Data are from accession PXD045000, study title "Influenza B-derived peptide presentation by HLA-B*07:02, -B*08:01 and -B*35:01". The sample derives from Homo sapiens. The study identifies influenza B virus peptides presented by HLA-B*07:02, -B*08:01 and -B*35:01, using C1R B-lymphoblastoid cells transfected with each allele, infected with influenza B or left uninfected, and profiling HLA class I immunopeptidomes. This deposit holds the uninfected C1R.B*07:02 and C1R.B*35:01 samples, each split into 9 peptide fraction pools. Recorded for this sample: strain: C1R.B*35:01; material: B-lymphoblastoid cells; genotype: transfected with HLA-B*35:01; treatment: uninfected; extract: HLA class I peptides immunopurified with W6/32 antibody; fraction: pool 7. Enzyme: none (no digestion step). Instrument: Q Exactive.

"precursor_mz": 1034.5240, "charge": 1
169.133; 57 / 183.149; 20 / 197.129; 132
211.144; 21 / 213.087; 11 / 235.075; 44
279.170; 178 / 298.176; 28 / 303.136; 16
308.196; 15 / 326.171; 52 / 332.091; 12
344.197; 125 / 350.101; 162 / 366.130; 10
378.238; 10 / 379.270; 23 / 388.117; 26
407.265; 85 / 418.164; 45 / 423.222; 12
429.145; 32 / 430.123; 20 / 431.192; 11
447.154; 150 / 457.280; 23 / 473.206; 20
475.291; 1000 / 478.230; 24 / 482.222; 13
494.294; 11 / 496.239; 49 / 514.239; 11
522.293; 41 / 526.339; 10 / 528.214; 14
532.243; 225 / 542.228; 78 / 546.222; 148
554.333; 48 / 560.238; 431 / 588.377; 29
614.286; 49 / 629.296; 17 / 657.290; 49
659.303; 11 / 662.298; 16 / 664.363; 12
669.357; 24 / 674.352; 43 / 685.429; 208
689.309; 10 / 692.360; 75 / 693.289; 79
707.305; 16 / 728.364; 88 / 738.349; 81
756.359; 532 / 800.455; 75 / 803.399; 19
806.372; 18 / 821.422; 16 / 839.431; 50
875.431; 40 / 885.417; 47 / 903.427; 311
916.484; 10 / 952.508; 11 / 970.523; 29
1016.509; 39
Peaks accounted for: 279.170 = y2 | 378.238 = y3 | 475.291 = y4 | 588.377 = y5 | 685.429 = y6 | 800.455 = y7 | 235.075 = b2 | 350.101 = b3 | 447.154 = b4 | 560.238 = b5 | 657.290 = b6 | 756.359 = b7 | 903.427 = b8 | 457.280 = y4-H2O | 429.145 = b4-H2O | 496.239 = b5-CH4SO | 542.228 = b5-H2O | 692.360 = b7-CH4SO | 738.349 = b7-H2O | 839.431 = b8-CH4SO | 885.417 = b8-H2O | 532.243 = a5 | 629.296 = a6 | 728.364 = a7 | 875.431 = a8 | 970.523 = precursor-CH4SO | 1016.509 = precursor-H2O | 169.133 = internal PV-CO | 183.149 = internal PL-CO | 197.129 = internal PV | 211.144 = internal PL | 213.087 = internal DP | 308.196 = internal PLP | 326.171 = internal DPL | 344.197 = internal PVF | 407.265 = internal PLPV | 423.222 = internal DPLP | 473.206 = internal M[+15.9949]DPL | 554.333 = internal PLPVF
Peptide call: SM[+15.9949]DPLPVFL
Reliability: almost certain
PTMs: oxidation on M2; Mass error: +1.3 ppm; Matched intensity: 85%; Backbone bonds with an ion: 7 of 8; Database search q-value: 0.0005